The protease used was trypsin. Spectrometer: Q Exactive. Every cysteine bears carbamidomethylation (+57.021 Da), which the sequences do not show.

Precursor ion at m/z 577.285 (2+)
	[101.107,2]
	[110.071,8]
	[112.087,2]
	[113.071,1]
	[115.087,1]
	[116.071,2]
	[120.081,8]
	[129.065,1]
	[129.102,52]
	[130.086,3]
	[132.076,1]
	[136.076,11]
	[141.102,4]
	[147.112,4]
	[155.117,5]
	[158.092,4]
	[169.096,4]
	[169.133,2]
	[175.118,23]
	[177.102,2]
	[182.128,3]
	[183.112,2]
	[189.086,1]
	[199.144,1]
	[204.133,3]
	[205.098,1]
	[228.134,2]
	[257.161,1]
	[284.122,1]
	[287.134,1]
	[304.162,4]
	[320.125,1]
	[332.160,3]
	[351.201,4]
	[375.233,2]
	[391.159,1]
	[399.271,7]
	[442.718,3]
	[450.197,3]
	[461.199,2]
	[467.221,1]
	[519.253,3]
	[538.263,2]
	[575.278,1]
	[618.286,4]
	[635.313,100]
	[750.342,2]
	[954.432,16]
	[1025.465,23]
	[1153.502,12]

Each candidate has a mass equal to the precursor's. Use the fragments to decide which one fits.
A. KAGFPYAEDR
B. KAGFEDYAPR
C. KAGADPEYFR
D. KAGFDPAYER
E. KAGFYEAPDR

Answer: D, KAGFDPAYER.

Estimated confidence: near certain, 99%
Peak annotations:
  175.118 y1+
  304.162 y2+
  467.221 y3+
  538.263 y4+
  635.313 y5+
  750.342 y6+
  954.432 y8+
  1025.465 y9+
  257.161 b3+
  519.253 b5+
  158.092 y1-NH3+
  287.134 y2-NH3+
  450.197 y3-NH3+
  618.286 y5-NH3+
  182.128 b2-H2O+
  183.112 b2-NH3+
  101.107 a1+
  129.065 int(AG)
  141.102 int(PA-CO)
  169.096 int(PA)
  177.102 int(GF-CO)
  205.098 int(GF)
  284.122 int(DPA)
  320.125 int(GFD)
  332.160 int(PAY)
  391.159 int(AGFD)
  461.199 int(PAYE)
  112.087 immonium R-NH3
  120.081 immonium F
  136.076 immonium Y